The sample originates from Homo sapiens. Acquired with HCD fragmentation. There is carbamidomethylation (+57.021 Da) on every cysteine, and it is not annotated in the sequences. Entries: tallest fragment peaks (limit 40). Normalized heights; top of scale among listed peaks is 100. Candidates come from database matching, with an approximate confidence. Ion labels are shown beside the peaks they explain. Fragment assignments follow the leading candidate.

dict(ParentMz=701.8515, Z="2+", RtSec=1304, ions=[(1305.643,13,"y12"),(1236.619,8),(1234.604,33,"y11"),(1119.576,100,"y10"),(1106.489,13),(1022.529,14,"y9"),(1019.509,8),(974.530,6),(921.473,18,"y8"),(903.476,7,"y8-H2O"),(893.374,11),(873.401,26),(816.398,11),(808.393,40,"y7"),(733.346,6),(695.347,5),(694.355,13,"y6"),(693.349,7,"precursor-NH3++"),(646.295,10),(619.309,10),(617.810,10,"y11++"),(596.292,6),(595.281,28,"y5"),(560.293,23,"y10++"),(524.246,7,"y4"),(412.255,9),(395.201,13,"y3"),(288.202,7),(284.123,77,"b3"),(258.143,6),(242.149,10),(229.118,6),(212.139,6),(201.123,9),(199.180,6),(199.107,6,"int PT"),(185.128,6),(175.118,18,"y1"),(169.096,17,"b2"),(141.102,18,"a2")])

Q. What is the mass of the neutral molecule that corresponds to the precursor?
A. 1401.688 Da, obtained as 2 × (m/z − 1.00728).

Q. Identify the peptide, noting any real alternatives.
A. PADPTLNVAEGYR
Estimated probability: 0.99

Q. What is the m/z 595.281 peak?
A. m/z 595.281 corresponds to y5, i.e. the last 5 residues (AEGYR), charge 1+.

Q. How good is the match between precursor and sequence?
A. We calculate m/z 701.8517, so the error is -0.3 ppm.

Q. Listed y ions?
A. y1, y3, y4, y5, y6, y7, y8, y9, y10, y11 and y12.

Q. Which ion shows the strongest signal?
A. Peak at m/z 1119.576, assigned y10: the last 10 residues (PTLNVAEGYR), charge 1+.